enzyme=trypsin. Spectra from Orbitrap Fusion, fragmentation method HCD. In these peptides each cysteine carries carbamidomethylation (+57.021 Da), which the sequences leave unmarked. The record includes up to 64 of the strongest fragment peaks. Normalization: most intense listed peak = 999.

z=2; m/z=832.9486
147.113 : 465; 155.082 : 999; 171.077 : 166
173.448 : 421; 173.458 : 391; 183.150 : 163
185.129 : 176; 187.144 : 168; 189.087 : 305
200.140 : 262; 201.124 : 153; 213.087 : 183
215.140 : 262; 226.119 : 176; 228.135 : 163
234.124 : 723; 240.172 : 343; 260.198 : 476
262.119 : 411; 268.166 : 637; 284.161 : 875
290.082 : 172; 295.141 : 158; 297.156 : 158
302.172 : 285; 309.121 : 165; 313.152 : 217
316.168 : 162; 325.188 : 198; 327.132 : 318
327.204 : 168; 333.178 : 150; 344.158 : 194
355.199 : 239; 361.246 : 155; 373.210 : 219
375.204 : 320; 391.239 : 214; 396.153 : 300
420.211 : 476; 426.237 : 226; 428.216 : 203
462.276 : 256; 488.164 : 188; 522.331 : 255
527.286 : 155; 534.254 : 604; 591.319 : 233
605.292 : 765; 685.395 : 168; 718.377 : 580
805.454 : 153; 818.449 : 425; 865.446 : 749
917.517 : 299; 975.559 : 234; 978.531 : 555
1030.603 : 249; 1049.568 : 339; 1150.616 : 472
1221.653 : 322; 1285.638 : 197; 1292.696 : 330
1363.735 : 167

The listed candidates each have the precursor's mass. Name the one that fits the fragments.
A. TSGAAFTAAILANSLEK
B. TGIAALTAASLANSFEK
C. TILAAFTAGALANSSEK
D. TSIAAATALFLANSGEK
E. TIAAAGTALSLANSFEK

D, i.e. TSIAAATALFLANSGEK. How many b and y ions does each candidate match? 2 for A, 1 for B, 4 for C, 16 for D and 2 for E.

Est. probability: 0.99
What each peak is:
147.113  y1
171.077  b2-18
185.129  internal IA
189.087  b2
201.124  internal SI
284.161  b3-18
302.172  b3
327.204  internal IAAA
333.178  y3
355.199  b4-18
373.210  b4
420.211  y4
426.237  b5-18
534.254  y5
605.292  y6
718.377  y7
865.446  y8
978.531  y9
1049.568  y10
1150.616  y11
1221.653  y12
1292.696  y13
1363.735  y14
Further peaks fit a co-eluting peptide: ETNCELVNIEAMLK (2+, m/z 832.41): y2 260.198, y3 391.239, y4 462.276, y5 591.319, y7 818.449, y8 917.517, y9 1030.603